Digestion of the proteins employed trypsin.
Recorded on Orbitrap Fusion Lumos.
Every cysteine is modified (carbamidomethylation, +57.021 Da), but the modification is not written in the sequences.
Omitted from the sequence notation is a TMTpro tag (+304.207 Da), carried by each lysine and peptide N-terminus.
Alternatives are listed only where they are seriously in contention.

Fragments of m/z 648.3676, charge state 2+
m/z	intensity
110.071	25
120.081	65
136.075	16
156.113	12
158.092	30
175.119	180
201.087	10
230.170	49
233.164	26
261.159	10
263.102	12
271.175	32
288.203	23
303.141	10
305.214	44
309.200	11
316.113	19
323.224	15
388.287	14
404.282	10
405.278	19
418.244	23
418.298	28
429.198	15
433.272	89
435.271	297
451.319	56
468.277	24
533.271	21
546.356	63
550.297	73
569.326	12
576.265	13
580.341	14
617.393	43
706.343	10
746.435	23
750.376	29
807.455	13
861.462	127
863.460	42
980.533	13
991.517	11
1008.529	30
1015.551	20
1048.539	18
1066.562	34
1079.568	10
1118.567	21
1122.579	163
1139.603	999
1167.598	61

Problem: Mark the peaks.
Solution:
mz,ion
120.08,immonium F
158.09,y1-NH3
175.12,y1
201.09,internal AE
233.16,internal FL-CO
261.16,internal FL
263.10,internal DF
271.18,y2-NH3
288.20,y2
305.21,intact tag
316.11,internal AED
405.28,a1
418.24,y3-NH3
429.20,internal LAED
433.27,b1
435.27,y3
533.27,y4-NH3
546.36,b2
550.30,y4
617.39,b3
746.44,b4
750.38,y6
861.46,b5
863.46,y7
980.53,a6
1008.53,b6

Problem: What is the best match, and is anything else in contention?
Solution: QLAEDFLR
Match probability: 0.99

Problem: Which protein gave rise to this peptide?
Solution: Probable ATP-dependent RNA helicase DDX17 (Ddx17, Q501J6), residues 286 to 293.

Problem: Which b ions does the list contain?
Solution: b1, b2, b3, b4, b5 and b6.

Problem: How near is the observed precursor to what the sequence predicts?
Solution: We calculate m/z 648.3676, so the error is 0.0 ppm.

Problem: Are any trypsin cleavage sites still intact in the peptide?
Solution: Missed cleavages: none.